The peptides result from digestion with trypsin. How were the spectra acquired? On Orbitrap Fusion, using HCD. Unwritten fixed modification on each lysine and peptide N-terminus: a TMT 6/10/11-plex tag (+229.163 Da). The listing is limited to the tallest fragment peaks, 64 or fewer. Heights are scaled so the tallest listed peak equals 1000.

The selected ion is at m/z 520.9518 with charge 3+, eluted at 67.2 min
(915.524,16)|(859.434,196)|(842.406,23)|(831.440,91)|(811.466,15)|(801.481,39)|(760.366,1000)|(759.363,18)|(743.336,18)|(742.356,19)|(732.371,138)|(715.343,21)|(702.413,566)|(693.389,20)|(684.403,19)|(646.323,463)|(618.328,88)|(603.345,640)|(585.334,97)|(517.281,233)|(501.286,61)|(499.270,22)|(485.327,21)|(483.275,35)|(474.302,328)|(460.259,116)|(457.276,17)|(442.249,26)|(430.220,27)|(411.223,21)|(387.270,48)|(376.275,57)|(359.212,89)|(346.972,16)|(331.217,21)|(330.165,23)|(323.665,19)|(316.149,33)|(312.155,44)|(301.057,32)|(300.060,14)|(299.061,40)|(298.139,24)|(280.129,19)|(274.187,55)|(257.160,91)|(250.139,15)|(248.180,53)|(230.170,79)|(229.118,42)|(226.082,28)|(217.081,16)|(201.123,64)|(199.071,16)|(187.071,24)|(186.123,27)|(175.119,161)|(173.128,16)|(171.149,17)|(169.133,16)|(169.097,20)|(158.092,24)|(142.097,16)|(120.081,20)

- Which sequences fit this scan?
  {"ETGENVVESIVR": "high, 99%"}

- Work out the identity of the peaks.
  158.092 → y1-17
173.128 → int. SI-28
175.119 → y1
187.071 → int. GE
199.071 → int. ES-18
201.123 → int. SI
217.081 → int. ES
229.118 → int. VE
230.170 → whole tag
257.160 → y2-17
274.187 → y2
298.139 → int. VES-18
312.155 → int. ESI-18
316.149 → int. VES
330.165 → int. ESI
331.217 → a1
359.212 → b1
387.270 → y3
442.249 → b2-18
457.276 → y4-17
460.259 → b2
474.302 → y4
499.270 → b3-18
517.281 → b3
585.334 → y5-18
603.345 → y5
618.328 → a4
646.323 → b4
684.403 → y6-18
702.413 → y6
732.371 → a5
742.356 → b5-18
743.336 → b5-17
760.366 → b5
801.481 → y7
831.440 → a6
842.406 → b6-17
859.434 → b6
915.524 → y8

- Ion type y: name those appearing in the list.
  y1, y2, y3, y4, y5, y6, y7 and y8.

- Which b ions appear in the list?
  b1, b2, b3, b4, b5 and b6.